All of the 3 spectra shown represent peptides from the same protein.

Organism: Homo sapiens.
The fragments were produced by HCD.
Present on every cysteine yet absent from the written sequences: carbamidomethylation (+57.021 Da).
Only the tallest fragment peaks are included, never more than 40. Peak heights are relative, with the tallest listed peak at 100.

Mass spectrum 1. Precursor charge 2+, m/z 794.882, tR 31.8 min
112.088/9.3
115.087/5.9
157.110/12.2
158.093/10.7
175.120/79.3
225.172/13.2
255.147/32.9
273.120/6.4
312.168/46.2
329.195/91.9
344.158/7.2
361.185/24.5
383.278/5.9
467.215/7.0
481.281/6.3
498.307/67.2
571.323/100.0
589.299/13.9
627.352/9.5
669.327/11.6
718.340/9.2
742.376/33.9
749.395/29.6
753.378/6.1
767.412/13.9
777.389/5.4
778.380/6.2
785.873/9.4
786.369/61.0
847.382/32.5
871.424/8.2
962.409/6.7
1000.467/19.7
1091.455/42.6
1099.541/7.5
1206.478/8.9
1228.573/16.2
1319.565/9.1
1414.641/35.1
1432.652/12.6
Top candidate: RIIDEDEEVEADR
P(correct): 99%
Lower-ranked matches: none in contention
Peaks accounted for: 112.088 immonium R-NH3; 157.110 y1-H2O; 158.093 y1-NH3; 175.120 y1; 273.120 y2-NH3; 344.158 y3-NH3; 361.185 y3; 383.278 b3; 481.281 b4-NH3; 498.307 b4; 589.299 y5; 627.352 b5; 718.340 y6; 742.376 b6; 785.873 parent-H2O^2; 786.369 parent-NH3^2; 847.382 y7; 871.424 b7; 962.409 y8; 1000.467 b8; 1091.455 y9; 1099.541 b9; 1206.478 y10; 1228.573 b10; 1319.565 y11; 1414.641 b12; 1432.652 y12

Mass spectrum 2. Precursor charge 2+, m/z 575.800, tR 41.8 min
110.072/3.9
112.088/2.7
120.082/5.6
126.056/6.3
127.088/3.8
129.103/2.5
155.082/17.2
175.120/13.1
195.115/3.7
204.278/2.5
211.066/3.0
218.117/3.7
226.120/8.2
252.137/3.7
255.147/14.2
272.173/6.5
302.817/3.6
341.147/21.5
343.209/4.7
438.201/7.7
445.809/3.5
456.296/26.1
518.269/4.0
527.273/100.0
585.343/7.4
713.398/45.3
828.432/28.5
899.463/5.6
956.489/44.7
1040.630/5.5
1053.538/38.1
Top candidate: PPGADGAELAPR
P(correct): 99%
Lower-ranked matches: none in contention
Peaks accounted for: 112.088 immonium R-NH3; 127.088 int PG-CO; 155.082 int PG; 175.120 y1; 195.115 b2; 226.120 int PGA; 252.137 b3; 255.147 y2-NH3; 272.173 y2; 341.147 int PGAD; 343.209 y3; 438.201 b5; 456.296 y4; 518.269 y11-H2O^2; 527.273 y11^2; 585.343 y5; 713.398 y7; 828.432 y8; 899.463 y9; 956.489 y10; 1053.538 y11

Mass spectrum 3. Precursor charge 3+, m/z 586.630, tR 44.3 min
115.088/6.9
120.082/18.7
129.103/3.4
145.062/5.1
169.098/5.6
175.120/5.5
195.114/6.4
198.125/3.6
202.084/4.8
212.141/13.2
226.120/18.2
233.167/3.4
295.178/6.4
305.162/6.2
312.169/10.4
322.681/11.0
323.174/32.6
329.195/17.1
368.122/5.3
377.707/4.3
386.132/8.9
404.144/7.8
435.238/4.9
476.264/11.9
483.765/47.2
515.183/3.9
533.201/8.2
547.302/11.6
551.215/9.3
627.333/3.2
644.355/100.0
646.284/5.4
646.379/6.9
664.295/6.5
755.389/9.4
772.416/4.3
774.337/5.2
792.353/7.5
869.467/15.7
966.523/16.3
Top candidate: SGGSDFLQPPQPAFPGR
P(correct): 99%
Lower-ranked matches: none in contention
Peaks accounted for: 120.082 immonium F; 145.062 b2; 169.098 int PA; 175.120 y1; 195.114 int PP; 198.125 int QP-CO; 202.084 b3; 226.120 int QP; 312.169 y3-NH3; 322.681 y6^2; 323.174 int QPP; 329.195 y3; 386.132 b5-H2O; 404.144 b5; 435.238 y8^2; 476.264 y4; 483.765 y9^2; 533.201 b6-H2O; 547.302 y5; 551.215 b6; 627.333 y6-NH3; 644.355 y6; 646.284 b7-H2O; 664.295 b7; 755.389 y7-NH3; 772.416 y7; 792.353 b8; 869.467 y8; 966.523 y9

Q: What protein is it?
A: Coiled-coil domain-containing protein 117 (CCDC117, Q8IWD4).

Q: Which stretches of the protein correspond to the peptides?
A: SGGSDFLQPPQPAFPGR (14-30), PPGADGAELAPR (33-44), RIIDEDEEVEADR (155-167).

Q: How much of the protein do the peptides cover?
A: 42 of 279 residues; coverage 15%.